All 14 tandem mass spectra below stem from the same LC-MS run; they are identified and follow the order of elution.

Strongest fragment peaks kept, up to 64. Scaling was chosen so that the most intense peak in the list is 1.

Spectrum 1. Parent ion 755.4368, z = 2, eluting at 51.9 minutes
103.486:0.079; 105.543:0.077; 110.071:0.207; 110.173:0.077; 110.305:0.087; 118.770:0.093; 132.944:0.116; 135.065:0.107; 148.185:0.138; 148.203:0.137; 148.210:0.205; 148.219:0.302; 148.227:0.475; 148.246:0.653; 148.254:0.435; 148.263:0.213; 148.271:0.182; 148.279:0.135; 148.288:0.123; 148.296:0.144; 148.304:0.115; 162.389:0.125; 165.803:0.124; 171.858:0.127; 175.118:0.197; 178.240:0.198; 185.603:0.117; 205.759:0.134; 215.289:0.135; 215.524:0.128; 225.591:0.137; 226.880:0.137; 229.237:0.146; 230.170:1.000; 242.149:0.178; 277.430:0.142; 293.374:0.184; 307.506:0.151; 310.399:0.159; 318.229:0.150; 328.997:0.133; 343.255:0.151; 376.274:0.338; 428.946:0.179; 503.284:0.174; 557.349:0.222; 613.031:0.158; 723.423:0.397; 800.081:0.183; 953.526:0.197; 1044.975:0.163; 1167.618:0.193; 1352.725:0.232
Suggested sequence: (+229.16)-LVDQTGQYK(+229.16)
Probability correct: 0.85
Intensity explained: 20%; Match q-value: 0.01
Ion assignments: 230.170: intact tag | 376.274: y1 | 557.349: b3 | 953.526: y6 | 1167.618: y8 | 343.255: b1

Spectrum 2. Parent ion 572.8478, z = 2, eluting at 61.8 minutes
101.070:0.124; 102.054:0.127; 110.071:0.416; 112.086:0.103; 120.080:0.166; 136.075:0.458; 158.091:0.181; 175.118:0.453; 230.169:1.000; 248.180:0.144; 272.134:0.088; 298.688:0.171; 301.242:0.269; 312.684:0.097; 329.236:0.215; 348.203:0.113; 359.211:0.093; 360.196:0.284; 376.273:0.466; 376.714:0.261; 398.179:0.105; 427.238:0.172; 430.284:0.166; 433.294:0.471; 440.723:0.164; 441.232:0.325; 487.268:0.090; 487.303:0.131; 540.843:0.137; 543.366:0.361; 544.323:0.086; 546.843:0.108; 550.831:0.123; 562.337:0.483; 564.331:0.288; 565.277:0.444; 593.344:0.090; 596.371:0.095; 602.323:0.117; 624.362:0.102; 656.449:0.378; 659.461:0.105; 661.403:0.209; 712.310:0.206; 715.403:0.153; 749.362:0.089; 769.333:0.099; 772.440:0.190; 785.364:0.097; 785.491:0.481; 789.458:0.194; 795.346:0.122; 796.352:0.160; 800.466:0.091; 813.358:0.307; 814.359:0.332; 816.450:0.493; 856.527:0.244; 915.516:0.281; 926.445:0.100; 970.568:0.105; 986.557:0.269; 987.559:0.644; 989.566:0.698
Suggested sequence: (+229.16)-VTLLEANR
Probability correct: 0.99
Intensity explained: 36%; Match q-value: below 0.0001
Ion assignments: 230.169: intact tag | 816.450: y7 | 785.491: b5 | 175.118: y1 | 656.449: b4 | 543.366: b3 | 564.331: p-17^2+ | 360.196: y3 | 301.242: a1 | 856.527: b6 | 329.236: b1 | 158.091: y1-17 | 430.284: b2 | 715.403: y6 | 102.054: imm(E) | 602.323: y5 | 970.568: b7 | 112.086: imm(R-17) | 272.134: y2-17

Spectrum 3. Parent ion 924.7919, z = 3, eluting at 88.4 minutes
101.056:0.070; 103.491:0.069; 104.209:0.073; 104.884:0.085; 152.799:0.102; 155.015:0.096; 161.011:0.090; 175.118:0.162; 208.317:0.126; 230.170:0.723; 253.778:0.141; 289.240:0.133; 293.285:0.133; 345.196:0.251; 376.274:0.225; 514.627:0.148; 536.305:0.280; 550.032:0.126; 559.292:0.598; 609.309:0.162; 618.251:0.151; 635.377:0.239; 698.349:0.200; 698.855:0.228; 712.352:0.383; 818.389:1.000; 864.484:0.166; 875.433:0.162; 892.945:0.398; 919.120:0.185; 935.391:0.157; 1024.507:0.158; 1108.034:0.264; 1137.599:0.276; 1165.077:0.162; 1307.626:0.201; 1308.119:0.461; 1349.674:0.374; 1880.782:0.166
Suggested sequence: (+229.16)-DVDEC(+57.02)SMK(+229.16)PDIC(+57.02)GTAVC(+57.02)K(+229.16)
Probability correct: 0.99
Intensity explained: 57%; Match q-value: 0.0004
Ion assignments: 818.389: b10^2+ | 230.170: intact tag | 559.292: b3 | 712.352: b8^2+ | 1349.674: y10 | 536.305: y2 | 1137.599: y8 | 345.196: b1 | 635.377: y3 | 376.274: y1 | 919.120: p-17^3+ | 864.484: y6 | 1165.077: y16^2+ | 1024.507: y7 | 935.391: b6

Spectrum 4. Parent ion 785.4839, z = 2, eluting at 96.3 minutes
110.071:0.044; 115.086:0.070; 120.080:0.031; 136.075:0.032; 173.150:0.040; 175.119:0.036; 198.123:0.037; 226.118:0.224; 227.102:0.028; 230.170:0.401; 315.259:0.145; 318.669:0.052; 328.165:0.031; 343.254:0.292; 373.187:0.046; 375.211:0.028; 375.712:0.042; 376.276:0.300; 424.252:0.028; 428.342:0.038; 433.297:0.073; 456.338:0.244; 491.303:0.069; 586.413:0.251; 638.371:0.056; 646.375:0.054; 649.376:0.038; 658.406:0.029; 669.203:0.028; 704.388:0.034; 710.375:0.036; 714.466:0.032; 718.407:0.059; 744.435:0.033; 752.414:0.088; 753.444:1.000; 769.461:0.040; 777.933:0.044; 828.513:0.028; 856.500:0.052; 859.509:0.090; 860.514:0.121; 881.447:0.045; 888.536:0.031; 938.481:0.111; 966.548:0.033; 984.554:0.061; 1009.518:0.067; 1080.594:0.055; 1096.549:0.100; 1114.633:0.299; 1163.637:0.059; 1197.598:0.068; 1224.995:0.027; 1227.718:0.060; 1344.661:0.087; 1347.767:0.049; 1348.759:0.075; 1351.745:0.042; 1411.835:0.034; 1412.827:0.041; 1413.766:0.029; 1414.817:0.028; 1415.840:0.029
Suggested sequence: (+229.16)-LLPESSQPLK(+229.16)
Probability correct: 0.99
Intensity explained: 39%; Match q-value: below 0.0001
Ion assignments: 230.170: intact tag | 376.276: y1 | 1114.633: y8 | 343.254: b1 | 586.413: y3 | 456.338: b2 | 315.259: a1 | 984.554: b7 | 1227.718: y9 | 856.500: b6 | 769.461: b5 | 428.342: a2 | 966.548: b7-18 | 714.466: y4 | 888.536: y6

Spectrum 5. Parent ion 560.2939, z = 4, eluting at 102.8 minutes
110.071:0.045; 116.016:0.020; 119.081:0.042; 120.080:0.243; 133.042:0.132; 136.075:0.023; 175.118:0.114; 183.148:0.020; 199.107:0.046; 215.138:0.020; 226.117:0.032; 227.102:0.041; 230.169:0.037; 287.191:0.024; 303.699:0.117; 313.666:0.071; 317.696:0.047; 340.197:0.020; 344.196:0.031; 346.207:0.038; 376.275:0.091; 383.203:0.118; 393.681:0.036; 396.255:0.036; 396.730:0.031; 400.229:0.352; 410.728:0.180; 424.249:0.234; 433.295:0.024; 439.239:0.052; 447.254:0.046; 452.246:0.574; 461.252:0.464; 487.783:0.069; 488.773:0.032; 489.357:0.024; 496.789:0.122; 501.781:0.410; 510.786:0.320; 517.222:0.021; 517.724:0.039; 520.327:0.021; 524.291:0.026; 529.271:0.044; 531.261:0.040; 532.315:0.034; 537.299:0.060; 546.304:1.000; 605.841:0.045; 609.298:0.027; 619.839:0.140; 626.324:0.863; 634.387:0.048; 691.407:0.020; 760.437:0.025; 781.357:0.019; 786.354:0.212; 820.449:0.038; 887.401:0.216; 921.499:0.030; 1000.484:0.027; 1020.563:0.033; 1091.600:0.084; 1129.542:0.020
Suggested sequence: (+229.16)-GHPLGETVAFLTC(+57.02)PEPQR
Probability correct: 0.99
Intensity explained: 86%; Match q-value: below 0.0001
Ion assignments: 546.304: b9^2+ | 626.324: y5 | 452.246: b7-18^2+ | 461.252: b7^2+ | 501.781: b8-18^2+ | 400.229: y3 | 510.786: b8^2+ | 120.080: imm(F) | 424.249: b2 | 887.401: y7 | 786.354: y6 | 410.728: b6^2+ | 619.839: b10^2+ | 133.042: imm(C(cam)) | 383.203: y3-17 | 175.118: y1 | 1091.600: b9 | 313.666: y5^2+ | 537.299: b9-18^2+ | 634.387: b4 | 317.696: b4^2+ | 199.107: internal PE-28 | 110.071: imm(H) | 529.271: y4 | 227.102: internal PE | 820.449: b6 | 346.207: b5^2+ | 230.169: intact tag | 393.681: y6^2+ | 396.255: a2 | 1020.563: b8 | 226.117: internal PQ | 921.499: b7 | 609.298: y5-17 | 1000.484: y8 | 287.191: b1 | 215.138: internal LT | 1129.542: y9-18 | 691.407: b5

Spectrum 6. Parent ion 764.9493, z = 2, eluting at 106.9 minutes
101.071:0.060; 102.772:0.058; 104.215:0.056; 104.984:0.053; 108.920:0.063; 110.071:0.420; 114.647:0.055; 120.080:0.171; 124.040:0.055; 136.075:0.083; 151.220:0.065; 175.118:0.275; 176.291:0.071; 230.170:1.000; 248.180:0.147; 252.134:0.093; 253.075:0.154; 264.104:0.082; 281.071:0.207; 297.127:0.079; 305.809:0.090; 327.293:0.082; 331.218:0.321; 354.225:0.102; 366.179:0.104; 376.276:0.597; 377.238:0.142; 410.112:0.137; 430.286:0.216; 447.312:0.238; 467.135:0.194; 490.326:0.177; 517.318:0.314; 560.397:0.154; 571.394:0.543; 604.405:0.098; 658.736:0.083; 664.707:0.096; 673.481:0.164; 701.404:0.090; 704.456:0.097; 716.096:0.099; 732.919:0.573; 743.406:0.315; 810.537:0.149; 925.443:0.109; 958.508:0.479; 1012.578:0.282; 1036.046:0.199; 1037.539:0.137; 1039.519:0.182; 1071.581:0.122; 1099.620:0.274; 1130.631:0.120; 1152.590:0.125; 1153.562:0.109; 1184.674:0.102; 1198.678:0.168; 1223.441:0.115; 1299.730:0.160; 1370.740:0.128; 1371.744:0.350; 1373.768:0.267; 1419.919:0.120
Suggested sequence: (+229.16)-TVSPSAADLLVAR
Probability correct: 0.99
Intensity explained: 35%; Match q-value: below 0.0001
Ion assignments: 230.170: intact tag | 571.394: y5 | 958.508: b8 | 331.218: b1 | 517.318: b3 | 1012.578: y10 | 175.118: y1 | 1099.620: y11 | 430.286: b2 | 1198.678: y12 | 1071.581: b9 | 1184.674: b10 | 701.404: b5

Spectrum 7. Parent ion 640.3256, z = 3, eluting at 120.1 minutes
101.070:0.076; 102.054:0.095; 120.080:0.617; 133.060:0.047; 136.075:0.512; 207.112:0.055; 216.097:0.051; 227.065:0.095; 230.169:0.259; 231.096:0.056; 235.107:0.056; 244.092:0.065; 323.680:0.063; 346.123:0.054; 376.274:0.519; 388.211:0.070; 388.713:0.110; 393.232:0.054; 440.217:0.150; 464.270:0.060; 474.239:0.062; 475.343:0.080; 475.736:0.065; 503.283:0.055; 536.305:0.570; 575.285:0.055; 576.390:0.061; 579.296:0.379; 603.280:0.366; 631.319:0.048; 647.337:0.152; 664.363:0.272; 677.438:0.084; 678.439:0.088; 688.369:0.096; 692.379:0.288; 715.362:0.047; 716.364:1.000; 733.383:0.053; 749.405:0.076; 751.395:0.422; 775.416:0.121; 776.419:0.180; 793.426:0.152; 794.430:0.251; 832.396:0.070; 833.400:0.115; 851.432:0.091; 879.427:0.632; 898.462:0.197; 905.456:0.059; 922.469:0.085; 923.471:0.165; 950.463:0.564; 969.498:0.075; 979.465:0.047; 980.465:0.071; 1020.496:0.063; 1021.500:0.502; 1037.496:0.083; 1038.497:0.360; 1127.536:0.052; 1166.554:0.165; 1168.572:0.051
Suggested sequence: (+229.16)-DEELYAAFSQC(+57.02)K(+229.16)
Probability correct: 0.99
Intensity explained: 65%; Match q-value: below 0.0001
Ion assignments: 716.364: b4 | 879.427: b5 | 120.080: imm(F) | 536.305: y2 | 950.463: b6 | 376.274: y1 | 136.075: imm(Y) | 1021.500: b7 | 751.395: y4 | 603.280: b3 | 664.363: y3 | 230.169: intact tag | 898.462: y5 | 647.337: y3-17 | 688.369: a4 | 102.054: imm(E) | 851.432: a5 | 922.469: a6 | 101.070: imm(Q) | 969.498: y6 | 474.239: b2 | 235.107: internal YA | 207.112: internal YA-28 | 575.285: a3 | 733.383: y4-18 | 216.097: internal SQ | 1168.572: b8

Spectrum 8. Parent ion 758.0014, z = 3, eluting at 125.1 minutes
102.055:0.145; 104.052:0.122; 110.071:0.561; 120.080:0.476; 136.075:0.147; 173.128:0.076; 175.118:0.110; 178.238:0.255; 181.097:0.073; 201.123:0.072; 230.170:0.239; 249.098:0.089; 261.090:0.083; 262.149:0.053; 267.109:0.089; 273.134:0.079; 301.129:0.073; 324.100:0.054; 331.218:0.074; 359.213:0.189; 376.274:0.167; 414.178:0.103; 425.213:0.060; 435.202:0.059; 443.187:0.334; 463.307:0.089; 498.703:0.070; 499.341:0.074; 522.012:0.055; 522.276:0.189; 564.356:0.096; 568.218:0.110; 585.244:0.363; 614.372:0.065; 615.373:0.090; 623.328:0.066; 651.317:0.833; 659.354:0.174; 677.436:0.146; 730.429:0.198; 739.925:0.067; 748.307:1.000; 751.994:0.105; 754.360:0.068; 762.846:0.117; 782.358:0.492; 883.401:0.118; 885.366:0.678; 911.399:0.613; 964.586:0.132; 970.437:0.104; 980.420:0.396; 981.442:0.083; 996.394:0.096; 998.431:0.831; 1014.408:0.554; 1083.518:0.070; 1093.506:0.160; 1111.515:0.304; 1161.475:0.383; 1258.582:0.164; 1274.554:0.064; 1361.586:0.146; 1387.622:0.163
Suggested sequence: (+229.16)-EYEMESLFEHYC(+57.02)YSR
Probability correct: 0.99
Intensity explained: 86%; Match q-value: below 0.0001
Ion assignments: 748.307: y5 | 651.317: b3 | 998.431: b6 | 885.366: y6 | 911.399: b5 | 110.071: imm(H) | 1014.408: y7 | 782.358: b4 | 120.080: imm(F) | 980.420: b6-18 | 1161.475: y8 | 585.244: y4 | 443.187: y6^2+ | 1111.515: b7 | 230.170: intact tag | 359.213: b1 | 522.276: b2 | 1258.582: b8 | 1387.622: b9 | 1093.506: b7-18 | 136.075: imm(Y) | 1361.586: y10 | 102.055: imm(E) | 104.052: imm(M) | 883.401: a5 | 762.846: b10^2+ | 175.118: y1 | 568.218: y4-17 | 751.994: p-18^3+ | 970.437: a6 | 414.178: internal FEH | 996.394: y7-18 | 249.098: internal EH-18 | 267.109: internal EH | 261.090: internal EM | 273.134: internal HY-28 | 173.128: internal SL-28 | 331.218: a1 | 301.129: internal HY | 201.123: internal SL | 498.703: y7-18^2+ | 1083.518: a7 | 754.360: a4 | 623.328: a3 | 1274.554: y9 | 425.213: y3 | 324.100: internal YC(+57.02) | 262.149: y2

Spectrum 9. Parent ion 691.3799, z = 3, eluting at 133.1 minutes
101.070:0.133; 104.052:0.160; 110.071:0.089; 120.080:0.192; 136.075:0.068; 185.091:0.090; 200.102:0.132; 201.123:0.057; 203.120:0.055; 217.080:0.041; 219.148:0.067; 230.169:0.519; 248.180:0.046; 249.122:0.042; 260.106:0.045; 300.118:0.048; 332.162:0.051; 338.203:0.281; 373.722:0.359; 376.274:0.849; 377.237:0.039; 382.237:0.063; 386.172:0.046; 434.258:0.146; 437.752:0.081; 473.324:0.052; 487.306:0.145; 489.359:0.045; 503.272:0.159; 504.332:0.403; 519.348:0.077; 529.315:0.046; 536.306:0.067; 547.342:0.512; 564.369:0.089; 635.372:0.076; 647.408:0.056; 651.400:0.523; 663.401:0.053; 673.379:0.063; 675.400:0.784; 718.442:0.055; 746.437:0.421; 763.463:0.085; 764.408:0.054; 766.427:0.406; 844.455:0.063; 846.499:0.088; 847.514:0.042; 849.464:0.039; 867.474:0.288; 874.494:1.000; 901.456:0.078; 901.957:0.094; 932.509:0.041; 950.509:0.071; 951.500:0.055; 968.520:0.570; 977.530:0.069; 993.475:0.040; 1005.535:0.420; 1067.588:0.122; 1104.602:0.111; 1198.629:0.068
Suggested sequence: (+229.16)-FGIQAQMVTTDFQK(+229.16)
Probability correct: 0.99
Intensity explained: 77%; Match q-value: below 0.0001
Ion assignments: 874.494: b6 | 376.274: y1 | 675.400: b4 | 968.520: y6 | 651.400: y3 | 230.169: intact tag | 547.342: b3 | 746.437: b5 | 1005.535: b7 | 766.427: y4 | 504.332: y2 | 867.474: y5 | 120.080: imm(F) | 104.052: imm(M) | 434.258: b2 | 487.306: y2-17 | 101.070: imm(Q) | 200.102: internal QA | 1067.588: y7 | 1104.602: b8 | 846.499: a6 | 519.348: a3 | 950.509: y6-18 | 1198.629: y8 | 201.123: internal VT | 647.408: a4 | 951.500: y6-17 | 718.442: a5 | 332.162: internal MVT | 260.106: internal QM | 217.080: internal TD | 377.237: b1 | 849.464: y5-18

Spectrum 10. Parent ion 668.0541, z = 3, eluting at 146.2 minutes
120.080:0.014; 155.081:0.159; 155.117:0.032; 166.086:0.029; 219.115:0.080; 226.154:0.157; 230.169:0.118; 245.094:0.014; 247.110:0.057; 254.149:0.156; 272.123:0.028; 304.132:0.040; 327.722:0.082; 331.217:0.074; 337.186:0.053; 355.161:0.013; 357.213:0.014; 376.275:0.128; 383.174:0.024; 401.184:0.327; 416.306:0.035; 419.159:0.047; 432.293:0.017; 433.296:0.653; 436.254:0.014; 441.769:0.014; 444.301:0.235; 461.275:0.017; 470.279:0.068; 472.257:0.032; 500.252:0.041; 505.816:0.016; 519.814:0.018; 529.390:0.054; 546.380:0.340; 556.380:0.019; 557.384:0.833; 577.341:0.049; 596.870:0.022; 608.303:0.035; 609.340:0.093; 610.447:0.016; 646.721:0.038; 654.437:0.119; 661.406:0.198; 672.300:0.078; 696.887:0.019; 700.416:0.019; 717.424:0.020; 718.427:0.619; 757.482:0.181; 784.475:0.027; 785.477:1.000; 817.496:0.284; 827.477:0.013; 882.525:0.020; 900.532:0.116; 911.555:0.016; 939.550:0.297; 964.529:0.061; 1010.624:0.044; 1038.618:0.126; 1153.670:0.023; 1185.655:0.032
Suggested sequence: (+229.16)-TLLPMPGVM(+15.99)VGDIGK(+229.16)
Probability correct: 0.99
Intensity explained: 89%; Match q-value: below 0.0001
Ion assignments: 785.477: b5 | 557.384: b3 | 433.296: y2 | 718.427: y5 | 546.380: y3 | 401.184: internal PGVM(+15.99) | 939.550: b7 | 817.496: y6 | 444.301: b2 | 661.406: y4 | 757.482: a5 | 155.081: internal PG | 254.149: internal PGV | 376.275: y1 | 1038.618: b8 | 654.437: b4 | 230.169: intact tag | 900.532: y7-64 | 609.340: y10^2+ | 219.115: internal VM(+15.99)-28 | 331.217: b1 | 964.529: y7 | 247.110: internal VM(+15.99) | 529.390: a3 | 577.341: y10-64^2+ | 419.159: internal M(+15.99)VGD | 1010.624: a8 | 500.252: internal PGVM(+15.99)V | 304.132: internal GVM(+15.99) | 646.721: p-64^3+ | 416.306: a2 | 1185.655: b9 | 272.123: internal VGD | 383.174: internal PMPG | 1153.670: y10-64 | 882.525: b6 | 700.416: y5-18 | 911.555: a7

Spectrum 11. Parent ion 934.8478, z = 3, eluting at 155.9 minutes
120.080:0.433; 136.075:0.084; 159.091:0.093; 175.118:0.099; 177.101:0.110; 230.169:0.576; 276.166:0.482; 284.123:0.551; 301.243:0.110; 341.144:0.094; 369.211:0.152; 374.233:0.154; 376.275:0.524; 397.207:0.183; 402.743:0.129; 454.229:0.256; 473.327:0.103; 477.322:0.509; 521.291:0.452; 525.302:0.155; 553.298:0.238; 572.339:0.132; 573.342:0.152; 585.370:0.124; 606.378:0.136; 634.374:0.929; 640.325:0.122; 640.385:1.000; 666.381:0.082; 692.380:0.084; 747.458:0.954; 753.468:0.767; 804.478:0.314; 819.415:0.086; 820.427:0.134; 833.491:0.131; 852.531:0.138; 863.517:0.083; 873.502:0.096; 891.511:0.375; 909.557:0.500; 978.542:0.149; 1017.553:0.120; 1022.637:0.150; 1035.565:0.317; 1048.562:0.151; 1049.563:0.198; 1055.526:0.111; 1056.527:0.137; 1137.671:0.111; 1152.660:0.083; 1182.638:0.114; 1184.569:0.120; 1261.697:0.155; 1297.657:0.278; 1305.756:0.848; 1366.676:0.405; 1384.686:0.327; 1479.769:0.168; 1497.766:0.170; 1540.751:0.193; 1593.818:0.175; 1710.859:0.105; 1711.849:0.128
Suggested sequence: (+229.16)-GAYIIGSSGFDSIPADLGVIYTK(+229.16)
Probability correct: 0.99
Intensity explained: 75%; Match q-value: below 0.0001
Ion assignments: 640.385: y3 | 747.458: b5 | 634.374: b4 | 1305.756: y10 | 753.468: y4 | 230.169: intact tag | 284.123: internal PAD | 376.275: y1 | 477.322: y2 | 909.557: y6 | 521.291: b3 | 120.080: imm(F) | 1366.676: b12-18 | 891.511: b7 | 1384.686: b12 | 1035.565: b9 | 804.478: b6 | 1297.657: b11 | 454.229: internal PADLG | 553.298: internal PADLGV | 397.207: internal IPAD | 1497.766: b13 | 1479.769: b13-18 | 369.211: internal SIPA | 1022.637: y7 | 978.542: b8 | 852.531: y5 | 606.378: a4 | 1017.553: b9-18 | 1182.638: b10 | 1137.671: y8 | 873.502: b7-18 | 136.075: imm(Y) | 863.517: a7

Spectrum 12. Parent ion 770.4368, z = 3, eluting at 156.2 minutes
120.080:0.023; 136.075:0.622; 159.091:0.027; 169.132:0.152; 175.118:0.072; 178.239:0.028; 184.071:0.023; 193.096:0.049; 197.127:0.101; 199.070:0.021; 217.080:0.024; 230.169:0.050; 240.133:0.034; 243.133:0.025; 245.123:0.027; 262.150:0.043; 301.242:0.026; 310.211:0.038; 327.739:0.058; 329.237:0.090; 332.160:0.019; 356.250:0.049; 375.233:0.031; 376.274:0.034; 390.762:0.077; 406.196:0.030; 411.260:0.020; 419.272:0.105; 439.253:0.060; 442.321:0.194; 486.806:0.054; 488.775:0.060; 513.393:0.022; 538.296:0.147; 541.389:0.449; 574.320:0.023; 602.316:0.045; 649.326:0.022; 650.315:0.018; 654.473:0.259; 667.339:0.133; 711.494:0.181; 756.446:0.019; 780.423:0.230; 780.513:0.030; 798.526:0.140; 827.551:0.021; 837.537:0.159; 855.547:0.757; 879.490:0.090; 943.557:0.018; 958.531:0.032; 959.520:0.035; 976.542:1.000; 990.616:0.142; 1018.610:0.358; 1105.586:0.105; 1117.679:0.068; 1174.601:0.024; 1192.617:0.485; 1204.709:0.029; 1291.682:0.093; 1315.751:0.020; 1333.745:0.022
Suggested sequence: (+229.16)-VLVLGSGYVSEPVLEYLSR
Probability correct: 0.99
Intensity explained: 91%; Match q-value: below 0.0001
Ion assignments: 976.542: y8 | 855.547: b7 | 136.075: imm(Y) | 1192.617: y10 | 541.389: b3 | 1018.610: b8 | 654.473: b4 | 780.423: y6 | 442.321: b2 | 711.494: b5 | 837.537: b7-18 | 169.132: internal PV-28 | 538.296: y4 | 990.616: a8 | 798.526: b6 | 667.339: y5 | 1105.586: y9 | 197.127: internal PV | 1291.682: y11 | 329.237: b1 | 879.490: y7 | 175.118: y1 | 1117.679: b9 | 488.775: y8^2+ | 439.253: internal EPVL | 230.169: intact tag | 602.316: internal PVLEY | 262.150: y2 | 310.211: internal PVL | 959.520: y8-17 | 958.531: y8-18 | 375.233: y3 | 780.513: b6-18 | 406.196: internal LEY | 1204.709: b10 | 245.123: y2-17 | 301.242: a1 | 243.133: internal LE | 217.080: internal SE | 1174.601: y10-18 | 649.326: y5-18 | 513.393: a3 | 1333.745: b11 | 199.070: internal SE-18 | 827.551: a7 | 1315.751: b11-18 | 650.315: y5-17

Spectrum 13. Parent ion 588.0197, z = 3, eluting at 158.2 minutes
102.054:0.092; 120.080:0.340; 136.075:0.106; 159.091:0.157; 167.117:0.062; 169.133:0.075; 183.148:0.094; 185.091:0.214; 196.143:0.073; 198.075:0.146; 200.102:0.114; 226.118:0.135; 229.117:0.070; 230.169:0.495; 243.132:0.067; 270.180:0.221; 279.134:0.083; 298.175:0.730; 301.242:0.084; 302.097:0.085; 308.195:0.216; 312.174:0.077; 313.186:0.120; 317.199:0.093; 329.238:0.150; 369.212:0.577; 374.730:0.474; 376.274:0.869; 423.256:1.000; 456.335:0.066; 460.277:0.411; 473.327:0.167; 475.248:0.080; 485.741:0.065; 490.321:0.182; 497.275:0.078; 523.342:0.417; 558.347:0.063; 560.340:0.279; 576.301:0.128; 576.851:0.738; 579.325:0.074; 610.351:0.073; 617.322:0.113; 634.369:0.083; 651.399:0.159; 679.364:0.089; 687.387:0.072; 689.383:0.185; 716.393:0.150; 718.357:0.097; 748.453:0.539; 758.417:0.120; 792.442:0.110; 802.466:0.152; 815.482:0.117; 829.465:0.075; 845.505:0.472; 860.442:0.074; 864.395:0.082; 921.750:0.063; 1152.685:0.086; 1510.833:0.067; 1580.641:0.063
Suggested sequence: (+42.01)-AALAQLPPLPPQFK(+229.16)
Probability correct: 0.99
Intensity explained: 64%; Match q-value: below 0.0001
Ion assignments: 423.256: y5^2+ | 376.274: y1 | 576.851: y8^2+ | 298.175: b3 | 369.212: b4 | 748.453: y4 | 230.169: intact tag | 374.730: y4^2+ | 845.505: y5 | 523.342: y2 | 120.080: imm(F) | 270.180: a3 | 308.195: internal LPP | 185.091: b2 | 651.399: y3 | 226.118: internal PQ | 313.186: internal LAQ | 200.102: internal AQ | 1152.685: y8 | 634.369: y3-17 | 497.275: b5 | 610.351: b6

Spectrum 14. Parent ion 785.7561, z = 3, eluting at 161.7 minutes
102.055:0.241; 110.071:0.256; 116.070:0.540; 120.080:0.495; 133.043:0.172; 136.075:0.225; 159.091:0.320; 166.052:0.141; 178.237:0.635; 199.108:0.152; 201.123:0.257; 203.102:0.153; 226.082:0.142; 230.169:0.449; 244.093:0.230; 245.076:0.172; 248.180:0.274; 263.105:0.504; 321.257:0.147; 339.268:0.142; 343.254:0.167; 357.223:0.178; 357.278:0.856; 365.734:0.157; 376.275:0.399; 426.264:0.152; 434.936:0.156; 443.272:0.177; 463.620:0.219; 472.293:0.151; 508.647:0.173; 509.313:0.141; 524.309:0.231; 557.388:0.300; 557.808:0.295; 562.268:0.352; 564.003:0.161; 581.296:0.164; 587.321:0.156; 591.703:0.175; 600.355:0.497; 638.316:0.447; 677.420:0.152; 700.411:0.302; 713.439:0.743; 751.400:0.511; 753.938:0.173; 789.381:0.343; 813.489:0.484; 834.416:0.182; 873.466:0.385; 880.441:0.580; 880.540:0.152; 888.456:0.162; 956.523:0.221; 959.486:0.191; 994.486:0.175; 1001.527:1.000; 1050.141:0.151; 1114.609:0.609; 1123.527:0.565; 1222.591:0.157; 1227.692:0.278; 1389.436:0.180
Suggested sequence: (+229.16)-LQELC(+57.02)QILGQGSGVLQGAASP
Probability correct: 0.90
Intensity explained: 27%; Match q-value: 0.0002
Ion assignments: 1001.527: b6 | 713.439: b4 | 1114.609: b7 | 116.070: y1 | 600.355: b3 | 230.169: intact tag | 873.466: b5 | 1227.692: b8 | 102.055: imm(E) | 133.043: imm(C(cam)) | 343.254: b1 | 203.102: y2

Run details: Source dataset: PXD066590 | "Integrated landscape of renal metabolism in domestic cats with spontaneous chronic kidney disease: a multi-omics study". The material is from Felis catus. Sample conditions: material: kidney cortex. The protein sample was treated with trypsin for digestion. Spectrometer: Orbitrap Fusion Lumos.